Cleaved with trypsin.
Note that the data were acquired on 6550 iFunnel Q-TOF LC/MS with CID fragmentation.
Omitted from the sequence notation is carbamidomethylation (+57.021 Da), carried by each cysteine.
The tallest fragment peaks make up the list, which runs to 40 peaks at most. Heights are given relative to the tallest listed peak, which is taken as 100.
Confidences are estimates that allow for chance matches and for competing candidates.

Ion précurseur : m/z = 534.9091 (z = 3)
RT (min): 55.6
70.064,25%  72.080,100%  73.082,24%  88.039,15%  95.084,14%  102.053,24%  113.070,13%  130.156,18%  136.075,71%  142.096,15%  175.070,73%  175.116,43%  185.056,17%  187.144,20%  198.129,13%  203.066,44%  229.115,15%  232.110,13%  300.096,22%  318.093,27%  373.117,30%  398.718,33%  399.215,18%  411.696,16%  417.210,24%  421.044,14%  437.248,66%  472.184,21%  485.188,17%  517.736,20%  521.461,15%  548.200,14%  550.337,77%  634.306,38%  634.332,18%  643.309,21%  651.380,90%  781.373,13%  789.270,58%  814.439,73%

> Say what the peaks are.
72.08 immonium V, 651.38 y5, 550.34 y4, 814.44 y6, 175.07 a2, 136.08 immonium Y, 437.25 y3, 789.27 b7, 203.07 b2, 175.12 y1, 634.31 y10-H2O^2, 398.72 y6-H2O^2, 373.12 int PDC, 318.09 b3, 70.06 immonium P, 643.31 y10^2, 472.18 int PDCV, 399.22 y6-NH3^2, 185.06 b2-H2O, 88.04 a1

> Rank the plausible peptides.
DSDPDCVYTIYVR (high)

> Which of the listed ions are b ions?
b2, b3 and b7.

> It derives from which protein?
PLAT domain-containing protein (L484_003952, W9RJ27, Morus notabilis), residues 23 to 35.

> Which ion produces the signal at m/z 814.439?
The ion y6 accounts for m/z 814.439: the last 6 residues (YTIYVR), charge 1+.

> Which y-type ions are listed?
y1, y3, y4, y5, y6 and y10.